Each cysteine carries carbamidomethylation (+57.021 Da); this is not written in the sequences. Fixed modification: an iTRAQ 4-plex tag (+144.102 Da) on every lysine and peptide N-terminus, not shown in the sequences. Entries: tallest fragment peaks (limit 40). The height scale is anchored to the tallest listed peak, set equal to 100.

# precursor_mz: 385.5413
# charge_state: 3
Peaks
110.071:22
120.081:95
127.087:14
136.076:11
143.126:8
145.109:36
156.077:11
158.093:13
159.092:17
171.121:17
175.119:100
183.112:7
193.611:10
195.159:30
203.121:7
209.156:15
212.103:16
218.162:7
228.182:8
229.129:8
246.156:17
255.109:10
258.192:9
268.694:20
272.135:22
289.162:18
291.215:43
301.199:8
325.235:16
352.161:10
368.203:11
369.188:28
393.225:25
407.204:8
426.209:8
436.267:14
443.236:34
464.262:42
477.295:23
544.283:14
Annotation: 175.119 y1 | 120.081 imm. F | 464.262 b3 | 145.109 intact tag | 443.236 y4 | 369.188 y3-NH3 | 393.225 b2 | 272.135 y2-NH3 | 289.162 y2 | 246.156 b1 | 212.103 int(PN) | 436.267 a3 | 544.283 y5 | 158.093 y1-NH3 | 368.203 y3-H2O | 193.611 y3^2+ | 426.209 y4-NH3 | 218.162 a1
Best hit: TFAFTGPNR
Assignment confidence: very strong
Modified residues: only the fixed ones
Source protein: NADH dehydrogenase [ubiquinone] 1 alpha subcomplex subunit 9, mitochondrial (Ndufa9, Q9DC69)
Species: Mus musculus
Order not shown by the fragments: none

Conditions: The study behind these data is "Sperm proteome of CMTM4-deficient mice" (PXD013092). The sample comes from Mus musculus. enzyme=trypsin. MS/MS acquired on Q Exactive.